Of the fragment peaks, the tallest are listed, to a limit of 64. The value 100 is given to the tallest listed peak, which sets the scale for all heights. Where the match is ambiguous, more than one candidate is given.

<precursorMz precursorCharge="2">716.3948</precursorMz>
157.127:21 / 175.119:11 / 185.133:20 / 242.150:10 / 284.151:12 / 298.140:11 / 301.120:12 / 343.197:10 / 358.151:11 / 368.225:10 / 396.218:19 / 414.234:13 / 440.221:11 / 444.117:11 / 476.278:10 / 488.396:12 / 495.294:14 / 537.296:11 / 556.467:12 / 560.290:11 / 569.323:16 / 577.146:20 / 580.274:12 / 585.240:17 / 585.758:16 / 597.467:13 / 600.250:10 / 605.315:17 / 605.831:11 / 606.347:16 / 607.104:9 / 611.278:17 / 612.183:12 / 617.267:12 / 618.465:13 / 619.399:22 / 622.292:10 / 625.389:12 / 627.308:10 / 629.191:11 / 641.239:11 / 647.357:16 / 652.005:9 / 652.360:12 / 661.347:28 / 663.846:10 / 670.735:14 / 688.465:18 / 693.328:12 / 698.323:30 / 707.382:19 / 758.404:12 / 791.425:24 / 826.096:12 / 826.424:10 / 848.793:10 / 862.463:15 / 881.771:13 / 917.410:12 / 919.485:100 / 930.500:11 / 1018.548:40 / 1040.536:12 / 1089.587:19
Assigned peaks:
175.119  y1 +R
476.278  y4 +TTV
791.425  y7 +SVE
396.218  y7 2+
862.463  y8 +A
919.485  y9 +G
1018.548  y10 +V
1089.587  y11 +A
242.150  b3 +ALG
343.197  b4 +T
414.234  b5 +A
495.294  b6-H2O
707.382  precursor-H2O 2+
Leading candidate: ALGTAVGASVETTVR
Estimated probability: 0.99
Modified residues: none | Elemental formula: C60H106N18O22 | Calculated monoisotopic mass: 1430.7729 Da | Error: +1.5 ppm | Matched intensity: 30% | Backbone bonds with an ion: 8 of 14 | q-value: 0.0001 | Protein: Coatomer subunit delta (TGME49_221522, S8F7Y2) | Observed mass: 1430.775 Da

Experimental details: Species sampled: Toxoplasma gondii ME49. The sample: extract: streptavidin enrichment of biotinylated proteins, in-gel tryptic digest. The protease used was trypsin.